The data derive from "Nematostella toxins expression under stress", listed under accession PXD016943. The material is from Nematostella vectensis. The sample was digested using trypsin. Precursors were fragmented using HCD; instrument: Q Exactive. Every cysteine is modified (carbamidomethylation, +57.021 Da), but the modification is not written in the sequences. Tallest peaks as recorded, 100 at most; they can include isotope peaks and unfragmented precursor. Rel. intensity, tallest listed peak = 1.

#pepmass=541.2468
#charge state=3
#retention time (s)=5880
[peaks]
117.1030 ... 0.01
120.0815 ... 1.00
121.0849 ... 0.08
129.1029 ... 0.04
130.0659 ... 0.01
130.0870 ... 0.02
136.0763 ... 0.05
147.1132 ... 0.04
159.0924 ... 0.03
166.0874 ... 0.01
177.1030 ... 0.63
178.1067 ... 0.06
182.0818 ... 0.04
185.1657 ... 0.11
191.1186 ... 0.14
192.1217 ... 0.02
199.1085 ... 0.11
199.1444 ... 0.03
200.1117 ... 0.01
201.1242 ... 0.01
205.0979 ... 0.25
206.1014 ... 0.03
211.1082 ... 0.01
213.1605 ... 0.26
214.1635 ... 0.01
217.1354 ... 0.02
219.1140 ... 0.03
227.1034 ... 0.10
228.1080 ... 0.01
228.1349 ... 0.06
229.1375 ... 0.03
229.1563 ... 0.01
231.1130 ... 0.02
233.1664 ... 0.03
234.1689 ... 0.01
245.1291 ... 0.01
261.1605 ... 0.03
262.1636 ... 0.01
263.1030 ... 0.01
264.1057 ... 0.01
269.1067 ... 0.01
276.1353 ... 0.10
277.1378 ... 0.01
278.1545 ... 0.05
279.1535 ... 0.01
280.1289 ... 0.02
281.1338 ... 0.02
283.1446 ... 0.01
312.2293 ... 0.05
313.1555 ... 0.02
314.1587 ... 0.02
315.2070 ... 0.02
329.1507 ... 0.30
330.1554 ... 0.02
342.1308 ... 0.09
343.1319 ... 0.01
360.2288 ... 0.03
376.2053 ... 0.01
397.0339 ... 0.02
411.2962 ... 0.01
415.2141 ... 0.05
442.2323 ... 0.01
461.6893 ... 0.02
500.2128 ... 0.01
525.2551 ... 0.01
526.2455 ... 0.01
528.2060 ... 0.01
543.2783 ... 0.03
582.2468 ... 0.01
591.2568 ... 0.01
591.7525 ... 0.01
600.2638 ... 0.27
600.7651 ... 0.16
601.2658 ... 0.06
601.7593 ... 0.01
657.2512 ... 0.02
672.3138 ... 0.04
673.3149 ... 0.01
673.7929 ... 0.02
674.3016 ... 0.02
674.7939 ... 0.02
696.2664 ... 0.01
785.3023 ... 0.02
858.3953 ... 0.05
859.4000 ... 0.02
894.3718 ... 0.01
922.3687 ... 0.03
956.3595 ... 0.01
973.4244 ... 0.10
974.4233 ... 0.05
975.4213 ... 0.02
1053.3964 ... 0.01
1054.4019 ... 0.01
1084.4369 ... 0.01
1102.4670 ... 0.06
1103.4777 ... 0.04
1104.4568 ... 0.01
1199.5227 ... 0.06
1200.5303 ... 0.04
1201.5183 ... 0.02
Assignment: GFAFPEDWEQHMK (very high, 99%)
Elemental formula: C75H100N18O21S
Monoisotopic mass: 1620.7031 Da
Matched intensity: 71%
Bond coverage: 11 of 12
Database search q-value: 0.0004
Protein's organism: Nematostella vectensis
Precursor neutral mass: 1620.719 Da
Stretches of unproven order: G1-F2
Assignments:
imm F: 120.0815
a2: 177.1030
y9++: 600.2638
b2: 205.0979
y9++ isotope: 600.7651
int FA-CO: 191.1186
int PE-CO: 199.1085
b3: 276.1353
int PE: 227.1034
y7: 973.4244
int PED: 342.1308
imm F isotope: 121.0849
y9: 1199.5227
y8: 1102.4670
y9++ 2nd isotope: 601.2658
a2 isotope: 178.1067
y2: 278.1545
y6: 858.3953
y3: 415.2141
y7 isotope: 974.4233
y1-H2O: 129.1029
y8 isotope: 1103.4777
y1: 147.1132
y5: 672.3138
y9 isotope: 1200.5303
int FA: 219.1140
imm W: 159.0924
b2 isotope: 206.1014
y4: 543.2783
y1-NH3: 130.0870
y10++: 673.7929
y6 isotope: 859.4000
int FP-CO: 217.1354
y7 2nd isotope: 975.4213
int FA-CO isotope: 192.1217
int PEDWE: 657.2512
int PED isotope: 343.1319
int FP: 245.1291
y9-H2O++: 591.2568
int HM: 269.1067
int PE-CO isotope: 200.1117
y5 isotope: 673.3149
b3 isotope: 277.1378
y4-NH3: 526.2455
int PE isotope: 228.1080